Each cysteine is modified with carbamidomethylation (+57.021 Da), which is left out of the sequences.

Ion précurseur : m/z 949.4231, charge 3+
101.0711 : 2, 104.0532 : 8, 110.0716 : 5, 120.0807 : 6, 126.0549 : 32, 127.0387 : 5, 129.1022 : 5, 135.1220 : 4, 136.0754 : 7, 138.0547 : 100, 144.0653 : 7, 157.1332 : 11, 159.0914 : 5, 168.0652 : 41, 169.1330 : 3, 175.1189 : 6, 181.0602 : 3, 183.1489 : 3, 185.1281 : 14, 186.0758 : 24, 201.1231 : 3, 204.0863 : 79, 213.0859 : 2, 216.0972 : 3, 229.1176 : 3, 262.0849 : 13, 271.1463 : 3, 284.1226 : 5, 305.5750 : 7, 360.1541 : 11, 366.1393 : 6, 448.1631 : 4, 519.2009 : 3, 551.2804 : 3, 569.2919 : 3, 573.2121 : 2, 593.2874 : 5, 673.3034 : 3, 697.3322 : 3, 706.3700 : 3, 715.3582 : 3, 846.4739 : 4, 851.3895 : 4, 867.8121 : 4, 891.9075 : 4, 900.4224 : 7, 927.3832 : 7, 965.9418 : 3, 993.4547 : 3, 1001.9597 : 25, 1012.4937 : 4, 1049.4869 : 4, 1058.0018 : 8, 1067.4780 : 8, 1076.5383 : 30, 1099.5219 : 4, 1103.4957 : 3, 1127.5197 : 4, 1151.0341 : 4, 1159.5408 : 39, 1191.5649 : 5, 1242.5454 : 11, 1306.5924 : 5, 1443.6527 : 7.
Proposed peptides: {"ALMPFDSLHDDPCLLTN[Glycan:HexNAc2Hex2]R isolated at M+1": "90%"}
Theoretical neutral mass: 2844.2569 Da | Explained intensity: 63% | Bonds covered: 6 of 17 | Source protein: Myeloperoxidase (Mpo, P11247) | Location: 349-366 | Organism: Mus musculus | Residues the ladder does not order: A1-L2, P4-H9, P12-N17
What each peak is: ox HexNAc fragment 138.0547 | ox HexNAc 204.0863 | ox HexNAc-2H2O 168.0652 | Y1^2 1159.5408 | ox HexNAc-H2O 186.0758 | b2 185.1281 | b11 1242.5454 | a2 157.1332 | internal-PFD 360.1541 | M immonium 104.0532 | Y0^2 1058.0018 | ox HexNAc fragment 144.0653 | y15^2 900.4224 | ox HexHexNAc 366.1393 | y1 175.1189 | F immonium 120.0807 | H immonium 110.0716 | b10 1127.5197 | y15-NH3^2 891.9075 | a10 1099.5219 | b9 1012.4937 | internal-TN 216.0972 | internal-PFDSLH 697.3322 | internal-SL 201.1231 | y16^2 965.9418 | internal-DP 213.0859

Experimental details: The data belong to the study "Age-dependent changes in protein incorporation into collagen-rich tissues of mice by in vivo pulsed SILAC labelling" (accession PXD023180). The sample was sourced from Mus musculus. The sample: treatment: pulsed SILAC heavy lysine diet. The digestion used trypsin. How were the ions fragmented? By HCD.